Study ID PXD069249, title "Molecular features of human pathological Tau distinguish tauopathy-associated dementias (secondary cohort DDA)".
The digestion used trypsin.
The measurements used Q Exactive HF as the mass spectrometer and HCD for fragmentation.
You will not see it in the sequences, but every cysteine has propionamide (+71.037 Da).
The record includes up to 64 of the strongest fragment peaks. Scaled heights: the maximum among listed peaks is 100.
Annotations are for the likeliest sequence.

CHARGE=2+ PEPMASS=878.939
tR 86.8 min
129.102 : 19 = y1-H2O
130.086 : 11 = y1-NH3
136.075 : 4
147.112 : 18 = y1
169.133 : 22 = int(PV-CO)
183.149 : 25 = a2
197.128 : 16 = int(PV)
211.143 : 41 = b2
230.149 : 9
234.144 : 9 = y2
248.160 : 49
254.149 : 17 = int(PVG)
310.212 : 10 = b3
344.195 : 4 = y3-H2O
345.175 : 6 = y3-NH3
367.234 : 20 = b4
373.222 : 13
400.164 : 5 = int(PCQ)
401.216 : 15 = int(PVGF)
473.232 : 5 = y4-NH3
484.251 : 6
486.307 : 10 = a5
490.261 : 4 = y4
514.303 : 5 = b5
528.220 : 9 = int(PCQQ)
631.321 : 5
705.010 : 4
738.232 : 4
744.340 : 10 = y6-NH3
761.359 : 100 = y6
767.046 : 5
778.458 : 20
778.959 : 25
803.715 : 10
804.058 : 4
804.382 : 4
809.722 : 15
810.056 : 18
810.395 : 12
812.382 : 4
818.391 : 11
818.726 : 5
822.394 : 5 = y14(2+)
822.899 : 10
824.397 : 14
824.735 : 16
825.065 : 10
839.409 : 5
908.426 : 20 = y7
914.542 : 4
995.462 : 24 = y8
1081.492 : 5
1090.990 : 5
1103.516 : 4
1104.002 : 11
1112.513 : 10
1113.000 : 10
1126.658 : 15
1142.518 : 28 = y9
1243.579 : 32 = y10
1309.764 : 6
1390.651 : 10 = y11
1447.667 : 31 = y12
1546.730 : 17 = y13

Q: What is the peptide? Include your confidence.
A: LPVGFTFSFPCQQSK (prob. 0.99)

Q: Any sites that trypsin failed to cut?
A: No.

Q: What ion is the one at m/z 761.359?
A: What appears at m/z 761.359 is y6, namely the last 6 residues (PCQQSK), charge 1+.

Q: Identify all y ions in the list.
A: y1, y2, y4, y6, y7, y8, y9, y10, y11, y12, y13 and y14.